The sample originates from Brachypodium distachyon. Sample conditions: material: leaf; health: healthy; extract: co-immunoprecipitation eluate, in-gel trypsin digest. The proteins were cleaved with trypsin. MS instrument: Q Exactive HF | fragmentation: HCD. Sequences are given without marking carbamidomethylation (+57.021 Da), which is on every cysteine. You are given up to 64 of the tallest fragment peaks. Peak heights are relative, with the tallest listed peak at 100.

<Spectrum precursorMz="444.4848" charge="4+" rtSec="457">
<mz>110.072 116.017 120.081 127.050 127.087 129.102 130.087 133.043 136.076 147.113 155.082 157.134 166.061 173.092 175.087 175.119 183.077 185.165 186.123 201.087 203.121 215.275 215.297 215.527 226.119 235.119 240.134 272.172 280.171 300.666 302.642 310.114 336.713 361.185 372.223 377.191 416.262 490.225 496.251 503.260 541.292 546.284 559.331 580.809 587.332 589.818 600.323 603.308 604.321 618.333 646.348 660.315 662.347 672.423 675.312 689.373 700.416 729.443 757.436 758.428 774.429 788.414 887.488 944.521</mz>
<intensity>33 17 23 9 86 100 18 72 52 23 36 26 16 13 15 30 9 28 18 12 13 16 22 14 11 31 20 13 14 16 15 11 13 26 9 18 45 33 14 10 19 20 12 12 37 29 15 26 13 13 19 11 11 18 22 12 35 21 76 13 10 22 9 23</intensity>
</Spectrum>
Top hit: GDHIHAGTVVGKLEGER
Match confidence: 90%
Could also be: none in contention
Elemental formula: C75H123N25O25
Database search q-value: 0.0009
Observed mass: 1773.910 Da
Specificity: one end was not made by the enzyme
Peak assignments:
ion	m/z
immonium H	110.072
y1	175.119
b3	310.114
y3	361.185
y4	490.225
y5	603.308
y7	788.414
y8	887.488